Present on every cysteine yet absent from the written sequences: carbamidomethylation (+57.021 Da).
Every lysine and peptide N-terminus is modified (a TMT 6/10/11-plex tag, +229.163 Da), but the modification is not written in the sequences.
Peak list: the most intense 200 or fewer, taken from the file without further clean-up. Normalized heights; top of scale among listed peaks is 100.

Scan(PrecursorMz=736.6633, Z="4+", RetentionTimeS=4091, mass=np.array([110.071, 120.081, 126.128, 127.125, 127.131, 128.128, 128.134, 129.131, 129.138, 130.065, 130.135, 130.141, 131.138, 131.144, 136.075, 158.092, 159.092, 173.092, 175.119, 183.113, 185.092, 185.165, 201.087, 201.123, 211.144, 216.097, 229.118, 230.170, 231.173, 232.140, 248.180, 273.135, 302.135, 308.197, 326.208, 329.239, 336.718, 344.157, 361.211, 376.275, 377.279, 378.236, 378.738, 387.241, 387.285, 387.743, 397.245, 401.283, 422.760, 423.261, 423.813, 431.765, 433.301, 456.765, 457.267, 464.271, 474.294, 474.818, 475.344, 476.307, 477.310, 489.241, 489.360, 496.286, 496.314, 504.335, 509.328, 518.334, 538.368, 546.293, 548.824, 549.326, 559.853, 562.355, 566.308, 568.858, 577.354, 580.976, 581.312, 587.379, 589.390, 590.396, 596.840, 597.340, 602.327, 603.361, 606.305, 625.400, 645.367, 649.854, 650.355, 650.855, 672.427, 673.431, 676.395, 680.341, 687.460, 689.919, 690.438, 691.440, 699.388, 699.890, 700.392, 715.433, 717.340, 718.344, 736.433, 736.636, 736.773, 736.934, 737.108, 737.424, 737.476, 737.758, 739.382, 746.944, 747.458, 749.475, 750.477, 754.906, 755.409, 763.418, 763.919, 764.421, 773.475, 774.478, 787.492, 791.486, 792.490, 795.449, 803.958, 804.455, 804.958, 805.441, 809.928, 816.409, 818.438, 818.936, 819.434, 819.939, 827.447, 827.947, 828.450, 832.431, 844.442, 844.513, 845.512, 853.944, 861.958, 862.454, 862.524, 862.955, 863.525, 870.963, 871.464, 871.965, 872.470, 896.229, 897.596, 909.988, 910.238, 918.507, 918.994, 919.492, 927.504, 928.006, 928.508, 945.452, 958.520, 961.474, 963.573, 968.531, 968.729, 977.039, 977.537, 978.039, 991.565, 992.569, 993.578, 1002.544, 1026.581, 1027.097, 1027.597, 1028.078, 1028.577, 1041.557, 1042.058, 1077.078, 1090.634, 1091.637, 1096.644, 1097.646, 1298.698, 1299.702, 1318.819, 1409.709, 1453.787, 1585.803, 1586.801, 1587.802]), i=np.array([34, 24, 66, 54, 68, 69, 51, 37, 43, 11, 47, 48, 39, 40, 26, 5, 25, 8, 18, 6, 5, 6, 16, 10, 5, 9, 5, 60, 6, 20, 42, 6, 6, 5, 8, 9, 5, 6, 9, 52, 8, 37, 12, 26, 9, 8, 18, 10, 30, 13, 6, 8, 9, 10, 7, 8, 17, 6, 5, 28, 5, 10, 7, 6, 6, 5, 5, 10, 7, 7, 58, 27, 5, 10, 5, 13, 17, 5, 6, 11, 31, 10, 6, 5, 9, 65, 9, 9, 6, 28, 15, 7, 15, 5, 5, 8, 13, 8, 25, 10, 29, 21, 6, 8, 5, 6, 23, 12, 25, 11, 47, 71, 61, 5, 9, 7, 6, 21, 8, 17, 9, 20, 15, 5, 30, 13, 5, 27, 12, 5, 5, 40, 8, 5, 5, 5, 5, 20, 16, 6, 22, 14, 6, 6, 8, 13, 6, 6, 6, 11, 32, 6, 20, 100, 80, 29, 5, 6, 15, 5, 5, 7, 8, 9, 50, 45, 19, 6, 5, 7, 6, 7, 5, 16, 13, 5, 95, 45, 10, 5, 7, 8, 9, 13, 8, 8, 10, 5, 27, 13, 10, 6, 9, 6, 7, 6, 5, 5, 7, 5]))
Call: VFLTTAEVISQQVSDKHLQEGR (99%)
PTMs: only the fixed ones
Molecular formula: C124[13C]8H217N33[15N]2O40
Theoretical neutral mass: 2942.6231 Da
Mass error: +0.3 ppm
Backbone bonds with an ion: 19 of 21
Organism: Mus musculus
Observed mass: 2942.624 Da
Order not fixed by the main ion series: S14-D15, Q19-E20
Fragment ions: imm(H) at 110.071, imm(F) at 120.081, reporter ion at 126.128, reporter ion at 127.125, reporter ion at 127.131, reporter ion at 128.128, reporter ion at 128.134, reporter ion at 129.131, reporter ion at 129.138, reporter ion at 130.135, reporter ion at 130.141, reporter ion at 131.138, reporter ion at 131.144, y1-NH3 at 158.092, internal TA at 173.092, y1 at 175.119, internal IS-H2O at 183.113, internal AE at 201.087, internal IS at 201.123, internal SQ at 216.097, internal EV at 229.118, whole tag at 230.170, whole tag M+1 at 231.173, y2 at 232.140, internal TAE at 302.135, b1 at 329.239, y3-NH3 at 344.157, b2 at 476.307, b2 M+1 at 477.310, y4 at 489.241, y7^2+ at 548.824, y7^2+ M+1 at 549.326, y13^3+ at 580.976, y13^3+ M+1 at 581.312, b3 at 589.390, b3 M+1 at 590.396, y5 at 602.327, y9^2+ at 649.854, y9^2+ M+1 at 650.355, y9^2+ M+2 at 650.855, b4-H2O at 672.427, b4-H2O M+1 at 673.431, b4 at 690.438, b4 M+1 at 691.440, y10^2+ at 699.388, y10^2+ M+1 at 699.890, y10^2+ M+2 at 700.392, y6 at 739.382, y11-NH3^2+ at 754.906, y11-NH3^2+ M+1 at 755.409, y11^2+ at 763.418, y11^2+ M+1 at 763.919, y11^2+ M+2 at 764.421, b5-H2O at 773.475, b5-H2O M+1 at 774.478, b5 at 791.486, b5 M+1 at 792.490, y12-H2O^2+ at 818.438, y12-NH3^2+ at 818.936, y12-NH3^2+ M+1 at 819.434, y12-NH3^2+ M+2 at 819.939, y12^2+ at 827.447, y12^2+ M+1 at 827.947, y12^2+ M+2 at 828.450, b6-H2O at 844.513, b6-H2O M+1 at 845.512, y13-H2O^2+ at 861.958, y13-NH3^2+ at 862.454, b6 at 862.524, y13-NH3^2+ M+1 at 862.955, b6 M+1 at 863.525, y13^2+ at 870.963, y13^2+ M+1 at 871.464, y13^2+ M+2 at 871.965, y13^2+ M+3 at 872.470, y14-H2O^2+ at 918.507, y14-NH3^2+ at 918.994, y14-NH3^2+ M+1 at 919.492, y14^2+ at 927.504, y14^2+ M+1 at 928.006, y14^2+ M+2 at 928.508, a7 at 963.573, y15-NH3^2+ at 968.531, y15^2+ at 977.039, y15^2+ M+1 at 977.537, y15^2+ M+2 at 978.039, b7 at 991.565, b7 M+1 at 992.569, b7 M+2 at 993.578, y16^2+ at 1041.557, y16^2+ M+1 at 1042.058, y17^2+ at 1077.078, b8 at 1090.634, b8 M+1 at 1091.637, y7 at 1096.644, y7 M+1 at 1097.646, y9 at 1298.698, y9 M+1 at 1299.702

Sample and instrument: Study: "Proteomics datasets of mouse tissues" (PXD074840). The biological material was derived from Mus musculus. Tissue-resolved proteome and N-glycoproteome atlas of adult male and female C57BL/6N mice across many tissues. Each tissue was analysed as a TMT 11-plex set of five males and five females plus a pooled reference. Recorded for this sample: strain: C57BL/6N; sex: male and female mixed in TMT set. Proteins were proteolysed with trypsin. Instrument: Orbitrap Exploris 240, HCD.